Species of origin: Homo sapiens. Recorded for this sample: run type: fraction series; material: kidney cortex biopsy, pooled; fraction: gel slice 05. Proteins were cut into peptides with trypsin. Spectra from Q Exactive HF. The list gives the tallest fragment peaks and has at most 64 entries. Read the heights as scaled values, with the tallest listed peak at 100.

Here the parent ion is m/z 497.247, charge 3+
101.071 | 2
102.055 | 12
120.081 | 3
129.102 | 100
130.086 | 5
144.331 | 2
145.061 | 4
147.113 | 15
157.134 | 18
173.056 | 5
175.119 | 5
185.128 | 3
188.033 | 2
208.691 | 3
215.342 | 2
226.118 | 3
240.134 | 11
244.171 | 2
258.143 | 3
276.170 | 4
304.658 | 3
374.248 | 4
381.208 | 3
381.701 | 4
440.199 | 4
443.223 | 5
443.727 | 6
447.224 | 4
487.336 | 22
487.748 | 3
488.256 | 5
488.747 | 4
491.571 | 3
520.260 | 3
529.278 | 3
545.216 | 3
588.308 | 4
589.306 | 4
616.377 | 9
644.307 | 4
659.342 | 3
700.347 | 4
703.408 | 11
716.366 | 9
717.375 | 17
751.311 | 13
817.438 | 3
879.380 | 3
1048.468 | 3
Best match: DGDKEQNSELRAK [99%]
Elemental formula: C59H100N20O25
Calculated mass: 1488.7168 Da
Intensity explained: 54%
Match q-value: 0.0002
Protein: Periplakin (PPL, O60437)
Protein positions: 185-197
Taxon: Homo sapiens
Observed mass: 1488.719 Da
Stretches of unproven order: D1-G2, D3-E5, Q6-N7, R11-A12
Interpreted peaks: 129.102 (y1-H2O), 487.336 (y4), 147.113 (y1), 102.055 (E immonium), 703.408 (y6), 616.377 (y5), 130.086 (y1-NH3), 173.056 (b2), 145.061 (a2), 374.248 (y3), 659.342 (y11++), 491.571 (p-NH3+++), 545.216 (b5), 244.171 (y4++), 101.071 (Q immonium)